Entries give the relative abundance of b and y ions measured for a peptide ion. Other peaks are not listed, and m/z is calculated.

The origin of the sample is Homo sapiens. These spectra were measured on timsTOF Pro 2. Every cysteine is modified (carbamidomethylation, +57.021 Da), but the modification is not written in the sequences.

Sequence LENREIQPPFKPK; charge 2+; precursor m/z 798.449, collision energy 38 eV
    372.2605 / 999 (y3)
    642.3206 / 336 (b5)
    713.4344 / 714 (y6)
    883.4632 / 999 (b7)
    980.5160 / 621 (b8)
    1083.6198 / 546 (y9)
    1352.7321 / 604 (b11)
    1353.7638 / 218 (y11)

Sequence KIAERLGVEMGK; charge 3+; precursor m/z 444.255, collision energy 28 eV
    282.1465 / 171 (y5²⁺)
    335.1747 / 538 (y3)
    442.2660 / 126 (b4)
    445.2498 / 999 (y8²⁺)
    498.7955 / 377 (b9²⁺)
    509.7711 / 219 (y9²⁺)
    545.2897 / 503 (y10²⁺)
    592.8264 / 319 (b11²⁺)
    598.3671 / 39 (b5)
    601.8317 / 419 (y11²⁺)
    620.3073 / 229 (y6)
    711.4512 / 287 (b6)
    867.5411 / 290 (b8)
    889.4924 / 161 (y8)
    996.5837 / 142 (b9)
    1089.5721 / 277 (y10)

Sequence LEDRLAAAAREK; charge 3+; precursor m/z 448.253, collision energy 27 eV
    243.1339 / 225 (b2)
    257.6346 / 172 (b4²⁺)
    276.1554 / 190 (y2)
    358.7061 / 213 (y7²⁺)
    456.2509 / 188 (b9²⁺)
    493.2987 / 333 (y9²⁺)
    503.2936 / 134 (y4)
    514.2620 / 242 (b4)
    534.3015 / 188 (b10²⁺)
    550.8122 / 999 (y10²⁺)
    574.3307 / 741 (y5)
    615.3335 / 538 (y11²⁺)
    627.3461 / 75 (b5)
    645.3679 / 153 (y6)
    698.3832 / 143 (b6)
    716.4050 / 143 (y7)
    769.4203 / 225 (b7)
    829.4890 / 39 (y8)

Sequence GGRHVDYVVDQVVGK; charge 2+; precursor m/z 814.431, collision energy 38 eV
    303.2027 / 999 (y3)
    507.2787 / 970 (b5)
    530.3297 / 342 (y5)
    622.3056 / 676 (b6)
    645.3566 / 571 (y6)
    884.4373 / 780 (b8)
    983.5057 / 438 (b9)
    1006.5568 / 438 (y9)
    1098.5327 / 723 (b10)
    1226.5913 / 847 (b11)
    1424.7281 / 457 (b13)